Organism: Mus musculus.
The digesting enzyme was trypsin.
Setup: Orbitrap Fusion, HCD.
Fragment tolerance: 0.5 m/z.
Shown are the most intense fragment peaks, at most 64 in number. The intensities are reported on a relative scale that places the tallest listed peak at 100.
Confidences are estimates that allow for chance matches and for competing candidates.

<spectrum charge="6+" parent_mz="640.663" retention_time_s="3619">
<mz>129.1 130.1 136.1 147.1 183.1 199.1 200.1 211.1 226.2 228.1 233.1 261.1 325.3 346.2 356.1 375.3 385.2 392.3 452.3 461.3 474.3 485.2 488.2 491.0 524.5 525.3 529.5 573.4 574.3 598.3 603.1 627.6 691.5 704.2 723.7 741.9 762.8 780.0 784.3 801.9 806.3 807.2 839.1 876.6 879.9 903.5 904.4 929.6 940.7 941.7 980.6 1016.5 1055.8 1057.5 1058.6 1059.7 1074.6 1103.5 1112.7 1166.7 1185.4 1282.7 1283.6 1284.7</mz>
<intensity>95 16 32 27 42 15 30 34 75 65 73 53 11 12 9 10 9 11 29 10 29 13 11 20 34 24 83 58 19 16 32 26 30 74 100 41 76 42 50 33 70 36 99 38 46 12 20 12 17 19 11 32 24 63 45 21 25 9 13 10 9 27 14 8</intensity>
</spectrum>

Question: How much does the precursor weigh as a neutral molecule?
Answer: 3837.934 Da, obtained as 6 × (m/z − 1.00728).

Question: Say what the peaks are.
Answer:
y1-H2O: 129.1
imm. Y: 136.1
y1: 147.1
a2: 200.1
b2: 228.1
b3: 325.3
y3-H2O: 385.2
y4: 474.3
b4: 488.2
y9 2+: 529.5
y5: 573.4
y5 isotope: 574.3
y16 3+: 627.6
y12 2+: 691.5
y18 3+: 704.2
y19 3+: 741.9
y15 2+: 876.6
y16 2+: 940.7
b17 2+: 980.6
y26 3+: 1016.5
y18 2+: 1055.8
y9: 1057.5
y9 isotope: 1058.6
y28 3+: 1074.6
y11: 1282.7
y11 isotope: 1283.6

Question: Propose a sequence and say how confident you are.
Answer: INPYMSSPCHIEMILTEKEQIVPKPEEEVAQKK (near certain, 99%)

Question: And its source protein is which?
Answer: Large ribosomal subunit protein uL22 (Rpl17, Q9CPR4), residues 136 to 168; it is shared, with other genes numbering 1.

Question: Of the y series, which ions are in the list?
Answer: y1, y4, y5, y9, y11, y12, y15, y16, y18, y19, y26 and y28.

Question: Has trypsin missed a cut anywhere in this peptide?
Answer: The count is 2, after K18 and K32.

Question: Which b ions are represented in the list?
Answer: b2, b3, b4 and b17.